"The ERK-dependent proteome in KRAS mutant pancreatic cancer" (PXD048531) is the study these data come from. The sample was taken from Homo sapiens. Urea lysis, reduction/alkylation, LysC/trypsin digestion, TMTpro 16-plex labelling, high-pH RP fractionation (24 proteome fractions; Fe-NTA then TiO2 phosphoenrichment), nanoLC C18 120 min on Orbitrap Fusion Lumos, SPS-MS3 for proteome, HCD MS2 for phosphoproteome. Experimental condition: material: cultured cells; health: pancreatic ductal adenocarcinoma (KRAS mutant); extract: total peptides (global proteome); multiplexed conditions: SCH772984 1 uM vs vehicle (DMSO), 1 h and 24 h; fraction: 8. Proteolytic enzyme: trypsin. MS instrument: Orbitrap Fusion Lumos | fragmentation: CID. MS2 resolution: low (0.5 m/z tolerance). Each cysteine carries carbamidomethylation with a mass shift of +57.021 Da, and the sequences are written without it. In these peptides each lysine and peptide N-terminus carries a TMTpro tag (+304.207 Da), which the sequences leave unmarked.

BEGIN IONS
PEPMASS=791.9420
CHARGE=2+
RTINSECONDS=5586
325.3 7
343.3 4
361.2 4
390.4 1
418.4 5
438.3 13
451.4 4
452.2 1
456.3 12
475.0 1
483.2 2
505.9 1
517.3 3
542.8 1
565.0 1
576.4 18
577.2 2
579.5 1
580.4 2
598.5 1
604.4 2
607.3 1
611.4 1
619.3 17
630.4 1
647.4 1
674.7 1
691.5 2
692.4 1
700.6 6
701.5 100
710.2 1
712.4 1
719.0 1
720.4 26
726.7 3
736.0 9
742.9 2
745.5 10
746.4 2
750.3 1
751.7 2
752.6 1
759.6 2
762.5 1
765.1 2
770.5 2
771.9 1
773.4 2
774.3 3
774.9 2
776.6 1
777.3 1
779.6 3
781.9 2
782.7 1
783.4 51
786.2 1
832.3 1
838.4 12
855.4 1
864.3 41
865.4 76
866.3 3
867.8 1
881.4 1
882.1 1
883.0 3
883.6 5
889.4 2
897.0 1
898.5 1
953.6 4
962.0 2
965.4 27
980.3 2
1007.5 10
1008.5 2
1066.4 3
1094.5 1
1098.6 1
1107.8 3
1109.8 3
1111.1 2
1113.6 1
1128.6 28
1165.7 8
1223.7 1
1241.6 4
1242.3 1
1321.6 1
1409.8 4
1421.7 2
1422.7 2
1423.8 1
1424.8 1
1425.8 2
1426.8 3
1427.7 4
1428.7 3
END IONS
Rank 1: IVIDFDSINSR [very high]
Mods: only the fixed ones | Molecular formula: C64[13C]7H116N16[15N]2O22 | Calculated monoisotopic mass: 1581.8687 Da | Precursor error: +0.5 ppm | Bonds covered: 5 of 10 | From protein: Deoxycytidylate deaminase (DCTD, P32321) | Protein positions: 162-172 | Species: Homo sapiens | Order taken from the database: F5-D6, S7-R11
Fragment ions: 418.4 [b1]; 517.3 [b2]; 576.4 [y5]; 577.2 [y5 13C]; 745.5 [b4]; 746.4 [b4 13C]; 783.4 [p-H2O 2+]; 838.4 [y7]; 953.6 [y8]; 1007.5 [b6]; 1008.5 [b6 13C]; 1066.4 [y9]; 1165.7 [y10]